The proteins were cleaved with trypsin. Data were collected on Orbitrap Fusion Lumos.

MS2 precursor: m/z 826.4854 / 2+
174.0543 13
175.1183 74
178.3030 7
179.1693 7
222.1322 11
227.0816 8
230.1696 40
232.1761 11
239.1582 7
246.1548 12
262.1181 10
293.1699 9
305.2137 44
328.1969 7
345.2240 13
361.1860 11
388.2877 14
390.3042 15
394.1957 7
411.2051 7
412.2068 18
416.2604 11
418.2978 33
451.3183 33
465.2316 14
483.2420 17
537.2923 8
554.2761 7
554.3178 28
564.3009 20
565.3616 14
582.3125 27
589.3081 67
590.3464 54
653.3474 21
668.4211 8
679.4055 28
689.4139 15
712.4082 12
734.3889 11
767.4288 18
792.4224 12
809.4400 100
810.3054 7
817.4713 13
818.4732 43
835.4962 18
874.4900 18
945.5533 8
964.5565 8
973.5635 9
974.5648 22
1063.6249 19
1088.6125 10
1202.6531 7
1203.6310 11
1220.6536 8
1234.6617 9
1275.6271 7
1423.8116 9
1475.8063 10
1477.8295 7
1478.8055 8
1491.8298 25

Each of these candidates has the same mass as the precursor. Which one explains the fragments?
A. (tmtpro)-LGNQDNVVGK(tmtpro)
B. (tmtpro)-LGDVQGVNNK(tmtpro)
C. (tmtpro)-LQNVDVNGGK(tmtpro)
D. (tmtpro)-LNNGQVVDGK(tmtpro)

B.

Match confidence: 99%
Assigned peaks: {"whole tag": 305.21, "a1": 390.30, "b1": 418.30, "y1": 451.32, "y2": 565.36, "b3": 590.35, "y3": 679.41, "b4": 689.41, "b5": 817.47, "y5-17": 818.47, "y5": 835.50, "b6": 874.49, "b7": 973.56, "y9": 1234.66}